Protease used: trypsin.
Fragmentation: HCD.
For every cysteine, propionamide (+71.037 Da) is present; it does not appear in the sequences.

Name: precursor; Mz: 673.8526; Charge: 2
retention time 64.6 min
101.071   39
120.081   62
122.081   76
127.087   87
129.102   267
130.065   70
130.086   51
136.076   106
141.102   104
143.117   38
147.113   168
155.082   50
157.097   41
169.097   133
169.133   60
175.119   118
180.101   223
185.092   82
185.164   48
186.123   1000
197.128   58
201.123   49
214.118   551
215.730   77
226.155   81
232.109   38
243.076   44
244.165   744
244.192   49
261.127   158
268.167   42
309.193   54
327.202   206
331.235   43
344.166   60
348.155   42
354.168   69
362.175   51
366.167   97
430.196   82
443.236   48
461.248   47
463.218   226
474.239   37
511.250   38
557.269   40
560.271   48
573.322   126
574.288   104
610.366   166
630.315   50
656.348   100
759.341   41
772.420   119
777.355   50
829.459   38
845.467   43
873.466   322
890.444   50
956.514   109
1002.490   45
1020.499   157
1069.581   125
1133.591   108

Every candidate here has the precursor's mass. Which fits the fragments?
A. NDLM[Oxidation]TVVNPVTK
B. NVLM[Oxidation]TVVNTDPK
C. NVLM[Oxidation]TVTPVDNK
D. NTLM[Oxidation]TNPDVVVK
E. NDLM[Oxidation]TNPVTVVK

Pick B, NVLM[Oxidation]TVVNTDPK. Ion types: b and y; matched: 1 for A, 10 for B, 8 for C, 1 for D and 1 for E.

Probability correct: 99%
Fragment ions: 129.102 [y1-H2O] | 130.086 [y1-NH3] | 147.113 [y1] | 186.123 [a2] | 201.123 [internal TV] | 214.118 [b2] | 226.155 [y2-H2O] | 244.165 [y2] | 261.127 [internal LM[Oxidation]] | 309.193 [b3-H2O] | 327.202 [b3] | 344.166 [internal LM[Oxidation]T-H2O] | 362.175 [internal LM[Oxidation]T] | 430.196 [internal VNTD] | 474.239 [b4] | 557.269 [b5-H2O] | 574.288 [y5] | 656.348 [b6-H2O] | 772.420 [y7] | 873.466 [y8] | 1002.490 [y9-H2O] | 1020.499 [y9] | 1069.581 [y10-CH4SO] | 1133.591 [y10]